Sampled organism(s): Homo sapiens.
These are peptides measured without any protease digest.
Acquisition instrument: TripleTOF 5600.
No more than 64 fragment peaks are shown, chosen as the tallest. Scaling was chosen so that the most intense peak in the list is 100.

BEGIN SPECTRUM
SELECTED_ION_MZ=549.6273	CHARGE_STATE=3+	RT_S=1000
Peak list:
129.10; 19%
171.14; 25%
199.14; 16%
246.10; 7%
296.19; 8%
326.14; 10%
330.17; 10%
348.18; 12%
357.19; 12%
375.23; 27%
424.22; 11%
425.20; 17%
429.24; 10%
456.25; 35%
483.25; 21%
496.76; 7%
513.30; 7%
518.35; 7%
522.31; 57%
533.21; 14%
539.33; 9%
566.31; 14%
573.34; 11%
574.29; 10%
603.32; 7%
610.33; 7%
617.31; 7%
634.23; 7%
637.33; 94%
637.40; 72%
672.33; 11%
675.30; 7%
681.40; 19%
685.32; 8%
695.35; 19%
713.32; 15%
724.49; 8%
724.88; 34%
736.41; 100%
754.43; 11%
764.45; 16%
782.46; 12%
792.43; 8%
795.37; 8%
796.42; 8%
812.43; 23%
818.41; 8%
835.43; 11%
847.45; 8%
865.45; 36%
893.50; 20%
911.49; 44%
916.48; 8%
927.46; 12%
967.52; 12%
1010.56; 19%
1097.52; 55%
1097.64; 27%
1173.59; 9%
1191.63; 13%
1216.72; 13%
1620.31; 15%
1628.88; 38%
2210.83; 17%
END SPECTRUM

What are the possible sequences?
VVKEGPATEVDFSLR, probability 0.99

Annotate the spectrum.
736.41: y6
637.33: y5
522.31: y4
911.49: b9
865.45: y7
456.25: b9++
724.88: y13++
375.23: y3
893.50: b9-H2O
1010.56: b10
681.40: b7
764.45: b8-H2O
199.14: b2
1191.63: y11
782.46: b8
424.22: y7-H2O++
330.17: internal TEV
1173.59: y11-H2O
847.45: y7-H2O
513.30: b5
496.76: b10-H2O++